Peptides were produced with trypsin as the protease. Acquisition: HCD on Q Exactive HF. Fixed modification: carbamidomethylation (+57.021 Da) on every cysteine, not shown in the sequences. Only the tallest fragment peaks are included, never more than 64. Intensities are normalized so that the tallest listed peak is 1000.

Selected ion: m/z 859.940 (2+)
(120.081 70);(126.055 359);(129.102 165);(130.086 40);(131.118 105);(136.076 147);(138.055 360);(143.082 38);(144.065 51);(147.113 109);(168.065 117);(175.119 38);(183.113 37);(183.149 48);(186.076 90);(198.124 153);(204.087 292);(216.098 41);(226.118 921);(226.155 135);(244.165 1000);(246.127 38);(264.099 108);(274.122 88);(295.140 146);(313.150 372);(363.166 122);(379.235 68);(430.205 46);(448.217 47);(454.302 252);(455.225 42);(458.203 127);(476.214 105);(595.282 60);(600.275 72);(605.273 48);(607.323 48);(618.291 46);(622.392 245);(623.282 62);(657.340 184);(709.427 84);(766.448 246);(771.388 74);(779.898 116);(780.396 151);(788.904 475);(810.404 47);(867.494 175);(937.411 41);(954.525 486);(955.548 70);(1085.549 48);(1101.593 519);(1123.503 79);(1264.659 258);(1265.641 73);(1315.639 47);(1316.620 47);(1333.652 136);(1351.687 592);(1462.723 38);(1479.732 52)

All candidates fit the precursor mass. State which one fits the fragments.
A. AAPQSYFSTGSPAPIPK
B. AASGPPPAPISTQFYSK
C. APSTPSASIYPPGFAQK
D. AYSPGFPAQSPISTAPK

Candidate A, AAPQSYFSTGSPAPIPK. b and y ion matches: 15 for A, 3 for B, 2 for C and 4 for D.

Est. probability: 99%
Fragment annotation: {"immonium F": 120.081, "y1-H2O": 129.102, "y1-NH3": 130.086, "immonium Y": 136.076, "b2": 143.082, "y1": 147.113, "PQ-CO internal": 198.124, "QS internal": 216.098, "PQ internal": 226.118, "y2-H2O": 226.155, "y2": 244.165, "PQS-H2O internal": 295.140, "PQS internal": 313.150, "PAPI internal": 379.235, "y4": 454.302, "b5": 455.225, "PQSY internal": 476.214, "b6-H2O": 600.275, "b6": 618.291, "y6": 622.392, "PQSYF internal": 623.282, "y7": 709.427, "y8": 766.448, "y15-H2O++": 779.898, "y15-NH3++": 780.396, "y15++": 788.904, "y9": 867.494, "y10": 954.525, "y11": 1101.593, "y12": 1264.659, "y13": 1351.687, "y14-NH3": 1462.723}